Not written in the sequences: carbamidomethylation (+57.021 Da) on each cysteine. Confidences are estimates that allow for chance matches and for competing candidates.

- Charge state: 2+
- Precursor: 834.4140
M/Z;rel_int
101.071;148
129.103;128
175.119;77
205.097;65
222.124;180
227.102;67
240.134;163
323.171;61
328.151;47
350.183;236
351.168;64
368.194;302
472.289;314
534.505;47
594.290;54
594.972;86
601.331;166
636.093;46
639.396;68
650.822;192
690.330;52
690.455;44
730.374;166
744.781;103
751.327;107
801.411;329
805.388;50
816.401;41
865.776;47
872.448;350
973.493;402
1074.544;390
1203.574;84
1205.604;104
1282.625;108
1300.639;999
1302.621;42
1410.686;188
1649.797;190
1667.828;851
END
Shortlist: {"[-17.0265]-QKQPETTAAEEPVTR": "99%"}
Modified residues: cyclisation to pyroglutamate on the N-terminus | Elemental formula: C70H114N20O27 | Monoisotopic mass: 1666.8162 Da | Protein: CAP/Srv2p (Tb10.6k15.1160, Q38A49) | Order taken from the database: Q1-K2, P4-E5, P12-T14
Ions assigned: Q immonium (101.071), y1 (175.119), b2-H2O (222.124), internal PE (227.102), b2 (240.134), internal PET (328.151), b3-H2O (350.183), b3-NH3 (351.168), b3 (368.194), y4 (472.289), b5 (594.290), y5 (601.331), y12++ (650.822), y6 (730.374), y7 (801.411), y8 (872.448), y9 (973.493), y10 (1074.544), y12-H2O (1282.625), y12 (1300.639), y13-H2O (1410.686), p (1667.828)

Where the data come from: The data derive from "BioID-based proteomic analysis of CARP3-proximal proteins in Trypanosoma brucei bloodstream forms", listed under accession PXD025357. The sample was prepared from Trypanosoma brucei. BioID streptavidin enrichment; short SDS-PAGE single band, reduction, alkylation, in-gel trypsin digest; nanoLC C18 108 min gradient on Q Exactive, positive mode, top-12 data-dependent HCD. Sample conditions: material: cells; time: bloodstream form. Digestion of the proteins employed trypsin. Acquired on Q Exactive. These are deconvoluted peaks, so an ion of higher charge, the precursor included, can appear at its 1+ m/z.